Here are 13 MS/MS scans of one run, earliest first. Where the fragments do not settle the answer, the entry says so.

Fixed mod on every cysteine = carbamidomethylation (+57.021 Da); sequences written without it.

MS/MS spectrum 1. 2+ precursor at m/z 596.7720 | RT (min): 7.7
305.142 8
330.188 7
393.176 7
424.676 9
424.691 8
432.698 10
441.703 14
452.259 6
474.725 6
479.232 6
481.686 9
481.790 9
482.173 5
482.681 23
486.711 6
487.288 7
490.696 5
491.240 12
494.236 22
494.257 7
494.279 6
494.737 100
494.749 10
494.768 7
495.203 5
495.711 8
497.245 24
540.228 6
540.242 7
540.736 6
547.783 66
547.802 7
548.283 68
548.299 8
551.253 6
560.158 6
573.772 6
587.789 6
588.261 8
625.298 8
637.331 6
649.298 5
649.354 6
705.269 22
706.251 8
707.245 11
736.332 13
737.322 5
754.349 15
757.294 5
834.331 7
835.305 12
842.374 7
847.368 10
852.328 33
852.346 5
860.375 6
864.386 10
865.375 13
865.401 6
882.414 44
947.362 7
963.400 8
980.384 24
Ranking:
- NLKQFS(+79.97)DMK picked at isotope +2 (possible)
Peak annotations: [(305.142, "y(5)-H3PO4²⁺"), (393.176, "y(3)"), (707.245, "y(5)"), (737.322, "y(6)-H3PO4"), (835.305, "y(6)"), (963.400, "y(7)")]

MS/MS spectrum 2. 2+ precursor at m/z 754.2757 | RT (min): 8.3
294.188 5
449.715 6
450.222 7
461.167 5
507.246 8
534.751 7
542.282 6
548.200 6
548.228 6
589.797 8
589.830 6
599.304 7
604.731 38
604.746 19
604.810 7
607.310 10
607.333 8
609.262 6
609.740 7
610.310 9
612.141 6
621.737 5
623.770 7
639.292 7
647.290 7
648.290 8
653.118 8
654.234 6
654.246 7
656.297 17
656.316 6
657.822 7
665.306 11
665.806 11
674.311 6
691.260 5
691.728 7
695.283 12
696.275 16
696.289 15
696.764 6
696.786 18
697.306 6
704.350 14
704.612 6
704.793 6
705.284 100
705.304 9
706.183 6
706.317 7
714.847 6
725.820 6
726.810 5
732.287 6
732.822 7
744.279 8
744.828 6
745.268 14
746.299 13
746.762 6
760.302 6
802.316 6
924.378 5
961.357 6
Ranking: unassigned

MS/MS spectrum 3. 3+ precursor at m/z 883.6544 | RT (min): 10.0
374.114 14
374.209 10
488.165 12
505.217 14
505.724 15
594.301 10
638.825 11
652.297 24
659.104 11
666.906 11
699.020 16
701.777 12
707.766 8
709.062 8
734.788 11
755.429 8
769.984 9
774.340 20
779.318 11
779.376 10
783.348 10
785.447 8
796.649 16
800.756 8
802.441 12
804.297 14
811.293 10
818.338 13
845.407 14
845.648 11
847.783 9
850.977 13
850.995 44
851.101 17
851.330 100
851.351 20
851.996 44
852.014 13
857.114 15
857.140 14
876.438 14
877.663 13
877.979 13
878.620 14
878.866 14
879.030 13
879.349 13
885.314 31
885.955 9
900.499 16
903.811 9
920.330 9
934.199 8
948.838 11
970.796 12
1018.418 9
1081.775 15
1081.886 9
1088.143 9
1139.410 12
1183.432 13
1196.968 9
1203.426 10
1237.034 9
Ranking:
- NEEDEGHS(+79.97)NSS(+79.97)PRHS(+79.97)EAATAQR (unlikely)
- NEEDEGHS(+79.97)NSS(+79.97)PRHSEAAT(+79.97)AQR (unlikely)
- NEEDEGHS(+79.97)NS(+79.97)SPRHS(+79.97)EAATAQR (unlikely)
Same sequence; the site is what is uncertain.
Peak annotations under the best match: [(374.209, "y(3)"), (488.165, "b(4)"), (652.297, "y(11)²⁺"), (779.318, "y(13)²⁺"), (811.293, "b(7)"), (850.995, "precursor-H3PO4³⁺"), (851.330, "precursor-H3PO4³⁺ M+1"), (877.663, "precursor-H2O³⁺"), (877.979, "precursor-NH3³⁺"), (1203.426, "y(20)²⁺")]

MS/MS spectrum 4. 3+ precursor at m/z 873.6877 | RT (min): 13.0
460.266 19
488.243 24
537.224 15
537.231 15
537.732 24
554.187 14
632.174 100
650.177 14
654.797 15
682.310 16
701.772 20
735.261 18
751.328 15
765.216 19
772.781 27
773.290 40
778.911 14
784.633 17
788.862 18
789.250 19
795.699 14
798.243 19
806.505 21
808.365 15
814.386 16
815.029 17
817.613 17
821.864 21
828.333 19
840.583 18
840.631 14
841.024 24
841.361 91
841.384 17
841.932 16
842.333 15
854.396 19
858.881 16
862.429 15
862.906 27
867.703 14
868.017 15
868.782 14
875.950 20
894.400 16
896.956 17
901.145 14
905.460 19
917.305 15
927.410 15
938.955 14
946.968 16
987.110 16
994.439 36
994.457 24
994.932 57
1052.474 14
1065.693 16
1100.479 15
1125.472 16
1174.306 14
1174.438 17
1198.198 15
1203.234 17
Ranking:
- HDS(+79.97)PDPS(+79.97)PPRRPQHNSSGAS(+79.97)PR (unlikely)
- HDS(+79.97)PDPS(+79.97)PPRRPQHNSS(+79.97)GASPR (unlikely)
- HDS(+79.97)PDPS(+79.97)PPRRPQHNS(+79.97)SGASPR (unlikely)
- HDS(+79.97)PDPSPPRRPQHNS(+79.97)SGAS(+79.97)PR (unlikely)
Same sequence; the site is what is uncertain.
Peak annotations under the best match: [(632.174, "b(5)"), (701.772, "b(11)²⁺"), (798.243, "b(7)-H3PO4"), (841.024, "precursor-H3PO4³⁺"), (994.439, "y(17)²⁺"), (994.932, "y(17)²⁺ M+1"), (1100.479, "y(19)²⁺"), (1174.438, "b(20)²⁺")]

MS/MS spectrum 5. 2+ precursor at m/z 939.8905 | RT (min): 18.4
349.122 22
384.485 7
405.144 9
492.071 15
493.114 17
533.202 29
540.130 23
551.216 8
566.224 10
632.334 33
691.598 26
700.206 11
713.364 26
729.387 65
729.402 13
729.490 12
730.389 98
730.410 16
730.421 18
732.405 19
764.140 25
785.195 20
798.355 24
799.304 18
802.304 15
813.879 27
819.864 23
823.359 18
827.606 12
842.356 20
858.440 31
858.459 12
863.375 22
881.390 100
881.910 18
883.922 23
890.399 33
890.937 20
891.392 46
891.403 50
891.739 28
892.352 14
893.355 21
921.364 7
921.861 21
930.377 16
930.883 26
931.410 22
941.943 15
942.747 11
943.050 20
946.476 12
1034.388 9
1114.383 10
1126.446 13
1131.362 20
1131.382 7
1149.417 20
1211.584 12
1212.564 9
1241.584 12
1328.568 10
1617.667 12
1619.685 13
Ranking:
- CTSTTS(+79.97)SQSEPSEQLR picked at isotope +1 (possible)
- CTSTTSSQS(+79.97)EPSEQLR picked at isotope +1 (unlikely)
- CTSTTSS(+79.97)QSEPSEQLR picked at isotope +1 (unlikely)
Same sequence; the site is what is uncertain.
Peak annotations under the best match: [(349.122, "b(3)"), (533.202, "b(5)-H2O"), (551.216, "b(5)"), (632.334, "y(5)"), (700.206, "b(6)-H2O"), (729.387, "y(6)"), (730.389, "y(6) M+1"), (858.440, "y(7)"), (890.399, "precursor-H3PO4²⁺"), (930.377, "precursor-H2O²⁺"), (930.883, "precursor-NH3²⁺"), (1131.362, "b(10)-H2O")]

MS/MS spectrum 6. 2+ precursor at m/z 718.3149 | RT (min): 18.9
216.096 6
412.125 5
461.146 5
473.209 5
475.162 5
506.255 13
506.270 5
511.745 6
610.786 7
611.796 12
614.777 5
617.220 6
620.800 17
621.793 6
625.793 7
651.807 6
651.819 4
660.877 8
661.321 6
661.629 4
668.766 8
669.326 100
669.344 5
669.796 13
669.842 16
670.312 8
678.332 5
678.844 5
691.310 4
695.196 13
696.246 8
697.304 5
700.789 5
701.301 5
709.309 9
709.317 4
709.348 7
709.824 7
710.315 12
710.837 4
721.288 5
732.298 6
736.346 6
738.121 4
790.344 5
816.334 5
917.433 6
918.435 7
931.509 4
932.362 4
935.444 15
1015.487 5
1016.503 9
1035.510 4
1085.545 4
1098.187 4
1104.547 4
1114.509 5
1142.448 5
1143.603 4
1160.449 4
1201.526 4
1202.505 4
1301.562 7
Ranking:
- PHS(+79.97)VSLNDTETR (probable)
- PHSVS(+79.97)LNDTETR (unlikely)
Same sequence; the site is what is uncertain.
Peak annotations under the best match: [(506.255, "y(4)"), (620.800, "y(11)-H3PO4²⁺"), (669.326, "precursor-H3PO4²⁺"), (669.796, "y(11)²⁺"), (701.301, "b(6)"), (709.309, "precursor-H2O²⁺"), (917.433, "y(8)-H2O"), (918.435, "y(8)-H2O M+1"), (935.444, "y(8)"), (1016.503, "y(9)-H2O"), (1142.448, "b(10)-H2O"), (1160.449, "b(10)"), (1201.526, "y(10)")]

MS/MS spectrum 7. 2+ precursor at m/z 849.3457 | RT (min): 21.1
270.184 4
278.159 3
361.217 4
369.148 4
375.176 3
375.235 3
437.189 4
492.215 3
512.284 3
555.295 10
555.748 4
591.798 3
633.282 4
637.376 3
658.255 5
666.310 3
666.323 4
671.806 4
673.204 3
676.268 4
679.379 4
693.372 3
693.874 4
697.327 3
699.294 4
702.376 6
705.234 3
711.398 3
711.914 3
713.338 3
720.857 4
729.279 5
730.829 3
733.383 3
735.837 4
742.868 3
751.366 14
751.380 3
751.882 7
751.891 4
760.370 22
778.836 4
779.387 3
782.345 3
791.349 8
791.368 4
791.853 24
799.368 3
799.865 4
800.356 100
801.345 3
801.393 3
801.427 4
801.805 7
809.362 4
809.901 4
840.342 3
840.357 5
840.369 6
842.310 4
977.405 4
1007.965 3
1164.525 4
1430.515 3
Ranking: no peptide assigned

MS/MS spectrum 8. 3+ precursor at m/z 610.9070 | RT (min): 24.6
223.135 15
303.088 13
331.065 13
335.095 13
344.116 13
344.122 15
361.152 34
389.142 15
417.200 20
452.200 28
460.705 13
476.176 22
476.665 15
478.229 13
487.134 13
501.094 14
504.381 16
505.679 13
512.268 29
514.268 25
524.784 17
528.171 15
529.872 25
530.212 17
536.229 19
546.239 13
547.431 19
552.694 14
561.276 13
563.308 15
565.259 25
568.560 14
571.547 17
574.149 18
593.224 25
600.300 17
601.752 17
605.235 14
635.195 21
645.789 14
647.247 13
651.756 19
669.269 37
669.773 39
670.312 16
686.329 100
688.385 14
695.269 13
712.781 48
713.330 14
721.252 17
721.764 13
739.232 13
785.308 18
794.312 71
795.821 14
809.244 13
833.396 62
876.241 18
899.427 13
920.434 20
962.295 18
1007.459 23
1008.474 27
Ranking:
- ENYSSY(+79.97)SSFSSPHMK (probable)
Peak annotations: [(389.142, "b(3)-H2O"), (417.200, "y(7)²⁺"), (452.200, "y(8)-NH3²⁺"), (476.176, "b(4)-H2O"), (512.268, "y(4)"), (605.235, "precursor-NH3³⁺"), (669.269, "y(11)²⁺"), (669.773, "y(11)²⁺ M+1"), (686.329, "y(6)"), (712.781, "y(12)²⁺"), (785.308, "y(13)-H2O²⁺"), (794.312, "y(13)²⁺"), (833.396, "y(7)"), (920.434, "y(8)"), (1007.459, "y(9)")]

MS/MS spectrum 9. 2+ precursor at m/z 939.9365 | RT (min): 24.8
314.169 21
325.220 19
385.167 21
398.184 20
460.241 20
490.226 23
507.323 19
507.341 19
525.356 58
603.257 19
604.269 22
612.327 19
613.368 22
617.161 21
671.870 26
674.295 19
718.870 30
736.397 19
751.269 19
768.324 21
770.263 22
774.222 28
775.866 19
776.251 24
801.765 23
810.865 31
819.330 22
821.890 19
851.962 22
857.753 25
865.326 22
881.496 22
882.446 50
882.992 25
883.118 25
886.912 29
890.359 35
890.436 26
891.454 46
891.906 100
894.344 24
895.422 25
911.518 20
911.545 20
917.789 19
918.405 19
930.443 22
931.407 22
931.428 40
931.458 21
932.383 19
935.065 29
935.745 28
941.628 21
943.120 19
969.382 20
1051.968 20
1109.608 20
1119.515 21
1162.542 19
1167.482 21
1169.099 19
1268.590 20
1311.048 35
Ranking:
- KPVTVSPTTPTS(+79.97)PTEGEA (unlikely)
Peak annotations: [(325.220, "b(3)"), (507.323, "b(5)-H2O"), (603.257, "y(6)"), (770.263, "y(7)"), (821.890, "b(16)-H2O²⁺"), (886.912, "b(17)-NH3²⁺"), (895.422, "b(17)²⁺"), (911.518, "b(9)"), (931.428, "precursor-NH3²⁺"), (1109.608, "b(11)")]

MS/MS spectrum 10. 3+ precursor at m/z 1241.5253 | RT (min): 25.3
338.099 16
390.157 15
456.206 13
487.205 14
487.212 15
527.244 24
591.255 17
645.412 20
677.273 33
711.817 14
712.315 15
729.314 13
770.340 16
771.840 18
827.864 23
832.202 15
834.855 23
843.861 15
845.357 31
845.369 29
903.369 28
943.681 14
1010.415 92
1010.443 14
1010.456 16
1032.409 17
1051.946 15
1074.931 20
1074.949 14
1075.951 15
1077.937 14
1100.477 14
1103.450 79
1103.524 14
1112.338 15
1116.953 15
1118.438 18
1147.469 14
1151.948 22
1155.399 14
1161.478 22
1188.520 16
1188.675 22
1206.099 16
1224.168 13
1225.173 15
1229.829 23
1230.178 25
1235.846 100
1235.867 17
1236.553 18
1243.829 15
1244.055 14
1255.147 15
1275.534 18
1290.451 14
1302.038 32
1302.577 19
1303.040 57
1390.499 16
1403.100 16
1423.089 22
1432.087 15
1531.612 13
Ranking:
- CLGEQQAAVHGGKSSAQSAESSSVAM(+15.99)TPTYMDS(+79.97)PR picked at isotope +1 (unlikely)
- CLGEQQAAVHGGKSSAQSAESSSVAM(+15.99)T(+79.97)PTYMDSPR picked at isotope +1 (unlikely)
- CLGEQQAAVHGGKSSAQSAESSSVAM(+15.99)TPT(+79.97)YMDSPR picked at isotope +1 (unlikely)
Same sequence; the site is what is uncertain.
Peak annotations under the best match: [(1147.469, "y(9)")]

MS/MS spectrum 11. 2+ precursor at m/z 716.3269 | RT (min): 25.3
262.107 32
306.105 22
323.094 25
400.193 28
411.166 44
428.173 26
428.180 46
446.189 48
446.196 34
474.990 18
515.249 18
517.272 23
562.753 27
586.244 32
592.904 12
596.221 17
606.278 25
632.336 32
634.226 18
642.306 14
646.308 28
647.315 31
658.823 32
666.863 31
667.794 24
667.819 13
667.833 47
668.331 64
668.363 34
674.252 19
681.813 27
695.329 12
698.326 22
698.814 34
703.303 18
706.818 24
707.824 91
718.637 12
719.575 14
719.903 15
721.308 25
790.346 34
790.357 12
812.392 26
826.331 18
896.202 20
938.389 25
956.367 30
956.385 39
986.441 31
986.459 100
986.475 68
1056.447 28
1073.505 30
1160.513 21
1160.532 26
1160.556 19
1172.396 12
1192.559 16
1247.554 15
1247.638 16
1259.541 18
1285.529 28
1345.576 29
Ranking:
- PSSSSPVAY(+79.97)VETK (confident)
Peak annotations: [(428.180, "b(5)-H2O"), (446.189, "b(5)"), (642.306, "b(7)"), (667.794, "y(12)²⁺"), (695.329, "b(8)-H2O"), (707.824, "precursor-NH3²⁺"), (790.346, "y(6)"), (956.385, "b(9)"), (986.459, "y(8)"), (1056.447, "y(9)-NH3"), (1073.505, "y(9)"), (1160.532, "y(10)"), (1247.554, "y(11)"), (1285.529, "b(12)")]

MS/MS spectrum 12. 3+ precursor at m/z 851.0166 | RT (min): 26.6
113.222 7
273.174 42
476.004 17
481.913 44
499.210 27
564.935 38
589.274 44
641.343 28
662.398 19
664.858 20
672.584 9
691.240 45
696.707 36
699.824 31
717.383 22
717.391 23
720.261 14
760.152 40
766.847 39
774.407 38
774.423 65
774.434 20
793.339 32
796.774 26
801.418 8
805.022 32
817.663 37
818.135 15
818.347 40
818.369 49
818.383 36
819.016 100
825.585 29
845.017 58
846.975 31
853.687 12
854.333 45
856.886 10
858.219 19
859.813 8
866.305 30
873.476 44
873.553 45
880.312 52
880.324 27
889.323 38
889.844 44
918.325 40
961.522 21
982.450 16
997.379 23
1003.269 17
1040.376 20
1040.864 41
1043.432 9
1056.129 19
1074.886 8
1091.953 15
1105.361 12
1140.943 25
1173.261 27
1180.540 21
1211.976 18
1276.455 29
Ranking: unknown

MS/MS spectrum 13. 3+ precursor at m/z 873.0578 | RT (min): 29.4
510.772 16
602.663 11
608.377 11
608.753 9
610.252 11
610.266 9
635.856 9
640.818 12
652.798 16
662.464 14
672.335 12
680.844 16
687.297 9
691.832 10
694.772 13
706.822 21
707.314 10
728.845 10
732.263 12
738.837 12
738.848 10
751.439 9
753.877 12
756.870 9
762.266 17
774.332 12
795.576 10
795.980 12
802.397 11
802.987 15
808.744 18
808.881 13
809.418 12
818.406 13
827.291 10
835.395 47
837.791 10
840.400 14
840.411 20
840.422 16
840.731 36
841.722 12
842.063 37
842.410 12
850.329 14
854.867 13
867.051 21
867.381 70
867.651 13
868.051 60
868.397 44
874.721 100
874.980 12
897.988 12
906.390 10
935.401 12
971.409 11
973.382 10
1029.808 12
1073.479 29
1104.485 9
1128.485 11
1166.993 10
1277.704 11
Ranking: unassigned

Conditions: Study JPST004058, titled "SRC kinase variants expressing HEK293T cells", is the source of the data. Origin (species): Homo sapiens. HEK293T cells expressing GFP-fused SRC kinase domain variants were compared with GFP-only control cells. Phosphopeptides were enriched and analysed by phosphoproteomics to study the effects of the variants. Sample details: strain: HEK293T; material: cell lysate; extract: TiO2 phosphopeptide enrichment. The proteins underwent trypsin digestion.